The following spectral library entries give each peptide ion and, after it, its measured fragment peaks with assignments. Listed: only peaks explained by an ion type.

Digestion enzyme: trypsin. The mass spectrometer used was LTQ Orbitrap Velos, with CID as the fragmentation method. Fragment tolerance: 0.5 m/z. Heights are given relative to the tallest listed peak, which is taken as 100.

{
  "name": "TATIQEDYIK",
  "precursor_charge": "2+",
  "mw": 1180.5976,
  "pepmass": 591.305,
  "mz": [256.10, 274.11, 369.21, 387.19, 423.38, 496.35, 505.33, 515.30, 538.36, 582.36, 667.36, 795.40, 796.49, 908.50, 1009.55, 1010.55, 1017.47, 1035.61],
  "int": [3, 2, 7, 2, 3, 12, 20, 2, 4, 100, 11, 33, 13, 11, 27, 5, 2, 3],
  "annotation": ["b3-H2O", "b3", "b4-H2O", "b4", "y3", "y8-H2O 2+", "y8 2+", "b5", "y4", "parent-H2O 2+", "y5", "y6", "y6 isotope", "y7", "y8", "y8 isotope", "b9-H2O", "b9"]
}
P(correct): 99%